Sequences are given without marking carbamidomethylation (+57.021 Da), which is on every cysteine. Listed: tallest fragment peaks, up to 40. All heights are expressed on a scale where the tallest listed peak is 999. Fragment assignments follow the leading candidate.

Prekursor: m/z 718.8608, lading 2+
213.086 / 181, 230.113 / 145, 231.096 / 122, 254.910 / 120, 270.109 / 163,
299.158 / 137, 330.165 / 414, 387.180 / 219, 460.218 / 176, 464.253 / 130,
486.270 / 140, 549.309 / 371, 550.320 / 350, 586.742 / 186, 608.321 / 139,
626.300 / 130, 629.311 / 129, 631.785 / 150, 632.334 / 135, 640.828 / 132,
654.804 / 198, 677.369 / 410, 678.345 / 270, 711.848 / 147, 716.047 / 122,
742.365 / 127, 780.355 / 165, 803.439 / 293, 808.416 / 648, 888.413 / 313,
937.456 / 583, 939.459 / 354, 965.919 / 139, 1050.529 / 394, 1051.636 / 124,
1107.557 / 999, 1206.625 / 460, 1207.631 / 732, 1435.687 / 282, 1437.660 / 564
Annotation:
m/z 549.309: y4
m/z 677.369: y5
m/z 808.416: y6
m/z 937.456: y7
m/z 1050.529: y8
m/z 1107.557: y9
m/z 1206.625: y10
m/z 231.096: b2
m/z 330.165: b3
m/z 629.311: b6
m/z 888.413: b8
m/z 460.218: y7-H2O(2+)
m/z 213.086: b2-H2O
Leading candidate: TEVGLEMQFLNR
Est. probability: 0.99
Molecular formula: C62H101N17O20S
Error: -4.1 ppm
Source protein: SusC-like TonB-dependent receptor (Fjoh_0403, A5FMY7)
Protein's organism: Flavobacterium johnsoniae
Residues the ladder does not order: T1-E2, F9-R12

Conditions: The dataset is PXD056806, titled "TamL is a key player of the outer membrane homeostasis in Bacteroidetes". organism=Flavobacterium johnsoniae. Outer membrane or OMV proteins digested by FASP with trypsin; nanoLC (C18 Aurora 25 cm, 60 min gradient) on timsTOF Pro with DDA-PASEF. Experimental condition: medium: CYE medium. The peptides come from proteins digested with trypsin. For these measurements the instrument was timsTOF Pro.